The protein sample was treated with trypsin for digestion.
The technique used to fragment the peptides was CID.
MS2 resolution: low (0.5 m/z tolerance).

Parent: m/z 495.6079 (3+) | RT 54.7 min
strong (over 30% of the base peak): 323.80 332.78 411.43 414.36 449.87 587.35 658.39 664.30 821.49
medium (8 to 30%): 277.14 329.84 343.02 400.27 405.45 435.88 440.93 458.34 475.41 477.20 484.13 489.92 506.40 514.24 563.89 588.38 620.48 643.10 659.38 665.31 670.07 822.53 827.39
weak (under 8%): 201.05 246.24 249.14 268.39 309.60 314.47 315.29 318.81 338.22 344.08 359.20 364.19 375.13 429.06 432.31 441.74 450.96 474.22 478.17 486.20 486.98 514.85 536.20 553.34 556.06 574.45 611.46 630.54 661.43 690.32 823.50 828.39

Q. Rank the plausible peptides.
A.
1. SLHPTQYAEVLVK (confidence 99%)

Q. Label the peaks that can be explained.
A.
ion	m/z
b2	201.05
y2	246.24
b6-H2O++	323.80
y6++	329.84
b6++	332.78
b3	338.22
y3	359.20
y7++	411.43
b7++	414.36
b8-H2O++	440.93
b8++	449.87
y4	458.34
y8++	475.41
parent-H2O+++	489.92
b9++	514.24
b5	536.20
b10++	563.89
y10++	574.45
y5	587.35
y5 M+1	588.38
b11++	620.48
y11++	643.10
y6	658.39
y6 M+1	659.38
b6	664.30
b6 M+1	665.31
b12++	670.07
y7	821.49
y7 M+1	822.53
b7	827.39
b7 M+1	828.39